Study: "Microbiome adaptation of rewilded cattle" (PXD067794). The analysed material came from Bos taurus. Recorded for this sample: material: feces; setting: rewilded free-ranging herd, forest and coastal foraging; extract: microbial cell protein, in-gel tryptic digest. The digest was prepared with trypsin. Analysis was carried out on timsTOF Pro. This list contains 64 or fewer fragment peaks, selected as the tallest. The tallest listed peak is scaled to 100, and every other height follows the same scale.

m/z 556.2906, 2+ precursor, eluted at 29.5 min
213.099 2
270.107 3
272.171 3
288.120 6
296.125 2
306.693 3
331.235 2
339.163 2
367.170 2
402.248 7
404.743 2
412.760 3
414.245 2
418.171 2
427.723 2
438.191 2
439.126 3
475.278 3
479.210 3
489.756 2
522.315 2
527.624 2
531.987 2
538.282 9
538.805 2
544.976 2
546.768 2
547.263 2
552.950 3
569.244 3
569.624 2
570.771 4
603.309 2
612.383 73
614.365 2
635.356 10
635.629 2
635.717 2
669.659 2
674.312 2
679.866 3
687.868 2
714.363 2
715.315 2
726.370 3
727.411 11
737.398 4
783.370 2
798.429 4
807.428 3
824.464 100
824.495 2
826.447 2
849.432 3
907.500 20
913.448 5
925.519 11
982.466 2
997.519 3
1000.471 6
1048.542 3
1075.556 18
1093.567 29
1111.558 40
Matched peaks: 270.107 = b3-H2O; 288.120 = b3; 306.693 = y5 2+; 402.248 = y3; 612.383 = y5; 727.411 = y6; 807.428 = y7-NH3; 824.464 = y7; 907.500 = y8-H2O; 925.519 = y8
Plausible peptides:
* EGTPDPLQVR (prob. 99%)
Modified residues: none | Monoisotopic mass: 1110.5669 Da | Share of listed intensity explained: 51% | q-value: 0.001 | Order not shown by the fragments: E1-G2, P6-L7, Q8-R10